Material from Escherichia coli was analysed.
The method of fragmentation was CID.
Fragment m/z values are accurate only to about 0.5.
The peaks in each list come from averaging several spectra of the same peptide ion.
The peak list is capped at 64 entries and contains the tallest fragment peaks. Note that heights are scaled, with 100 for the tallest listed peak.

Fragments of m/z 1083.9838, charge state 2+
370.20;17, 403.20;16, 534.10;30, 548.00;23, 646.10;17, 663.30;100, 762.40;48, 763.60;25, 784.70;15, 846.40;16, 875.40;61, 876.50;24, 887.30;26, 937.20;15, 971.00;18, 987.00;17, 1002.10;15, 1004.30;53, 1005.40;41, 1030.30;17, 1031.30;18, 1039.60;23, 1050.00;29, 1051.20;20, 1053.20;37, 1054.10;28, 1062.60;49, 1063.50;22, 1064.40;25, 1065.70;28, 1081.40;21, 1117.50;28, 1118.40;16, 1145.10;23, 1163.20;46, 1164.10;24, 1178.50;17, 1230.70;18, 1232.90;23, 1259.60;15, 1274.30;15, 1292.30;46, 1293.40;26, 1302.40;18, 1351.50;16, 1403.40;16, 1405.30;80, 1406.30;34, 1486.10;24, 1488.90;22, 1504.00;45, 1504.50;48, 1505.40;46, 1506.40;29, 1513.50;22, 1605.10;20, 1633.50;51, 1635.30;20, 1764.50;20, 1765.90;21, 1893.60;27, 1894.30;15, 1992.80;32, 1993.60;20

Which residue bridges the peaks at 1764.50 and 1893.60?
gap=129.10; residue=glutamate (E); residue mass=129.04

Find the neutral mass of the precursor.
With 1.00728 as the proton mass, (m/z − 1.00728) × 2 = 2165.953 Da.

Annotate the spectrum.
y3: 403.20
y4: 534.10
y5: 663.30
y6: 762.40
y7: 875.40
y8: 1004.30
y9: 1117.50
y10: 1230.70
b8: 937.20
b9: 1050.00
b10: 1163.20
b11: 1292.30
b12: 1405.30
b13: 1504.50
b14: 1633.50
b15: 1764.50
b16: 1893.60
b17: 1992.80
y5-NH3: 646.10
b11-H2O: 1274.30
y6 iso1: 763.60
y7 iso1: 876.50
y8 iso1: 1005.40
b9 iso1: 1051.20
y9 iso1: 1118.40
b10 iso1: 1164.10
b11 iso1: 1293.40
b12 iso1: 1406.30
b13 iso1: 1505.40

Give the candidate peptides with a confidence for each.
{"CDMVDDEELLELVEMEVR": "firm, 99%"}

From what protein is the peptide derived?
Elongation factor Tu 2 (tufB, P0CE48), residues 138 to 155; it is shared, with other genes numbering 1.